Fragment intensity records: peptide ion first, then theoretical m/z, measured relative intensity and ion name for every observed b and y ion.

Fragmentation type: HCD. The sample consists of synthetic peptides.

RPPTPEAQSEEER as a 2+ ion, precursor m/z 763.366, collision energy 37
175.1190 87 y1
254.1611 15 b2
304.1616 100 y2
433.2041 27 y3
439.2299 7 b8++
452.2616 24 b4
482.7460 11 b9++
537.7385 17 y9++
649.2787 8 y5
678.3569 25 b6
685.3151 64 y12++
749.3940 16 b7
848.3745 35 y7
877.4526 17 b8
964.4847 9 b9
1074.4698 54 y9
1093.5272 39 b10
1175.5175 16 y10
1222.5698 46 b11
1272.5702 44 y11
1351.6124 24 b12
1369.6230 72 y12

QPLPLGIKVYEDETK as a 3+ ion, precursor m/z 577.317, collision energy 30
147.1128 10 y1
226.1186 1 b2
248.1605 33 y2
339.2027 1 b3
377.2031 7 y3
392.6716 1 y6++
442.2058 3 y7++
492.2300 11 y4
506.2533 16 y8++
562.7953 3 y9++
591.3060 32 y10++
621.2726 17 y5
647.8481 27 y11++
696.3745 100 y12++
719.4450 1 b7
752.9165 24 y13++
784.3359 49 y6
801.4429 1 y14++
883.4044 35 y7
1011.4993 12 y8
1181.6049 5 y10

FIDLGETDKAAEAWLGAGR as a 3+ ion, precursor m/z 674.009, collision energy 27
175.1190 1 y1
232.1404 2 y2
237.1452 1 y5++
261.1598 19 b2
303.1775 2 y3
330.1848 4 y6++
360.1990 43 y4
365.7034 1 y7++
376.1867 29 b3
473.2831 27 y5
489.2708 4 b4
546.2922 2 b5
565.3093 3 y11++
581.2930 1 b11++
622.8228 2 y12++
645.8143 4 b12++
659.3624 17 y6
673.3466 6 y13++
675.3348 3 b6
681.3328 6 b13++
730.3995 12 y7
737.8679 6 y14++
766.3786 45 y15++
774.3724 3 b14++
822.9207 20 y16++
830.9145 1 b15++
859.4252 9 b16++
859.4421 9 y8
880.4341 100 y17++
891.4094 1 b8
930.4792 5 y9
936.9761 8 y18++
1001.5163 5 y10
1090.5415 2 b10
1129.6113 1 y11
1161.5786 2 b11
1290.6212 3 b12
1361.6583 7 b13
1547.7377 1 b14

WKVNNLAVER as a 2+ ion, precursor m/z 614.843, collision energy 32
175.1190 8 y1
304.1616 4 y2
315.1815 14 b2
403.2299 5 y3
414.2500 14 b3
474.2671 12 y4
521.8038 32 y9++
528.2929 1 b4
587.3511 7 y5
642.3358 1 b5
701.3940 10 y6
755.4199 1 b6
815.4370 48 y7
914.5054 100 y8
1042.6003 5 y9

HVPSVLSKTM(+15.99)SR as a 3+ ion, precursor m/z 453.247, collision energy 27
175.1190 8 y1
237.1346 100 b2
262.1510 3 y2
317.1896 3 b6++
319.6682 5 y5++
334.1874 2 b3
360.7056 2 b7++
363.1842 12 y6++
409.1864 5 y3
419.7262 10 y7++
421.2194 7 b4
469.2604 8 y8++
510.2341 28 y4
512.7764 10 y9++
520.2878 32 b5
610.8370 23 y11++
633.3719 9 b6
638.3290 14 y5
720.4039 3 b7
725.3610 32 y6
838.4451 14 y7
937.5135 3 y8
1024.5455 3 y9

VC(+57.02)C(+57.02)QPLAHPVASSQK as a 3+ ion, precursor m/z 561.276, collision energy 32
147.1128 15 y1
260.1064 53 b2
358.7005 12 y7++
362.2034 5 y3
420.1370 4 b3
427.2299 10 y8++
449.2354 10 y4
519.2905 5 y10++
520.2725 16 y5
567.8170 100 y11++
617.2970 12 b11++
619.3409 9 y6
711.8616 47 y13++
716.3937 82 y7
791.8769 22 y14++
853.4526 21 y8
924.4897 14 y9
1037.5739 4 y10
1134.6266 50 y11

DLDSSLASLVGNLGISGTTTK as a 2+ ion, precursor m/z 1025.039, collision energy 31
147.1128 4 y1
229.1183 12 b2
248.1605 4 y2
344.1452 11 b3
349.2082 6 y3
431.1772 7 b4
450.2558 5 y4
507.2773 13 y5
518.2093 8 b5
594.3093 37 y6
631.2933 11 b6
702.3304 17 b7
707.3934 5 y7
764.4149 30 y8
789.3625 9 b8
877.4989 16 y9
902.4465 5 b9
991.5419 16 y10
1001.5150 7 b10
1048.5634 100 y11
1147.6317 63 y12
1260.7158 22 y13
1285.6635 3 b13
1347.7478 49 y14
1418.7849 37 y15
1531.8690 10 y16
1618.9010 4 y17

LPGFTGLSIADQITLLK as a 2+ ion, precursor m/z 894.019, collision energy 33
147.1128 60 y1
211.1441 69 b2
260.1969 58 y2
268.1656 57 b3
373.2809 32 y3
415.2340 21 b4
474.3286 46 y4
516.2817 20 b5
573.3031 33 b6
587.4127 16 y5
686.3872 19 b7
715.4713 22 y6
830.4982 30 y7
837.4772 100 y16++
886.5033 23 b9
901.5353 44 y8
1072.5674 22 b11
1101.6514 63 y10
1200.6259 27 b12
1271.7570 44 y12
1372.8046 51 y13
1576.8945 26 y15

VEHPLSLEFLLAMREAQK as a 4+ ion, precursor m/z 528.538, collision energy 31
147.1128 22 y1
229.1183 5 b2
275.1714 8 y2
288.6606 1 b5++
316.1761 1 y8+++
316.1797 1 y5++
332.1767 7 b6++
346.2085 7 y3
366.1772 45 b3
381.7000 7 y6++
388.7187 2 b7++
402.8936 3 y10+++
417.2185 44 y7++
453.2400 5 b8++
463.2299 3 b4
473.7606 98 y8++
475.2511 5 y4
526.7742 3 b9++
530.3026 72 y9++
550.3079 1 y14+++
576.3140 18 b5
582.6588 1 y15+++
583.3162 1 b10++
603.8368 100 y10++
628.3451 1 y16+++
631.3522 7 y5
663.3461 48 b6
668.3581 57 y11++
671.3593 1 y17+++
724.9001 8 y12++
762.3927 15 y6
768.4161 11 y13++
776.4301 25 b7
824.9582 1 y14++
833.4298 36 y7
873.4846 9 y15++
905.4727 30 b8
946.5139 29 y8
1052.5411 8 b9
1059.5979 4 y9

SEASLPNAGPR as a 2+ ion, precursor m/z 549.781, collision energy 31
175.1190 1 y1
217.0819 36 b2
272.1717 1 y2
288.1190 12 b3
306.1666 6 y6++
329.1932 3 y3
362.7086 3 y7++
375.1510 7 b4
400.2303 1 y4
441.7432 1 y9++
488.2351 2 b5
514.2732 2 y5
611.3260 100 y6
724.4100 12 y7
811.4421 28 y8
882.4792 35 y9

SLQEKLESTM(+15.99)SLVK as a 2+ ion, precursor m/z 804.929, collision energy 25
147.1128 39 y1
246.1812 31 y2
329.1819 28 b3
359.2653 8 y3
446.2973 10 y4
458.2245 49 b4
576.3207 11 y10++
586.3195 24 b5
625.8003 9 b11++
640.8420 11 y11++
682.3423 10 b12++
694.3804 10 y6
699.4036 57 b6
704.8712 61 y12++
731.8765 8 b13++
781.4124 57 y7
828.4462 48 b7
910.4550 81 y8
915.4782 6 b8
1023.5391 100 y9
1151.6340 43 y10
1280.6766 23 y11
1363.6774 7 b12
1462.7457 9 b13

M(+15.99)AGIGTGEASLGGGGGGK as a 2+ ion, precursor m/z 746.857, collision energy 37
147.1128 3 y1
204.1343 6 y2
219.0798 100 b2
261.1557 8 y3
276.1013 44 b3
318.1772 11 y4
375.1987 16 y5
389.1853 4 b4
432.2201 25 y6
446.2068 2 b5
489.2416 65 y7
547.2545 1 b6
602.3256 23 y8
604.2759 1 b7
689.3577 27 y9
760.3948 20 y10
889.4374 5 y11
946.4589 16 y12
1047.5065 7 y13
1104.5280 23 y14
1217.6121 2 y15
1274.6335 3 y16
1345.6707 1 y17

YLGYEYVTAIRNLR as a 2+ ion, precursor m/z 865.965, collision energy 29
175.1190 100 y1
277.1547 46 b2
288.2030 13 y2
334.1761 45 b3
402.2459 32 y3
471.7958 14 y8++
553.3275 87 y9++
626.2820 21 b5
699.3804 15 y11++
727.8912 66 y12++
784.4332 34 y13++
789.3454 13 b6
843.5159 31 y7
888.4138 14 b7
942.5844 11 y8
1105.6477 16 y9
1234.6902 10 y10
1556.8108 28 b13

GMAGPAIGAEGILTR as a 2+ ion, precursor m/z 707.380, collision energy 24
175.1190 3 y1
189.0692 9 b2
260.1064 6 b3
276.1666 5 y2
317.1278 8 b4
389.2507 5 y3
465.2744 2 y9++
485.2177 16 b6
549.3193 44 y11++
559.3562 10 y5
577.8300 30 y12++
598.3018 30 b7
613.3486 14 y13++
655.3232 2 b8
688.3988 9 y6
726.3604 3 b9
759.4359 14 y7
816.4574 100 y8
929.5414 17 y9
1000.5786 7 y10
1025.5084 3 b12
1097.6313 21 y11
1154.6528 10 y12
1225.6899 6 y13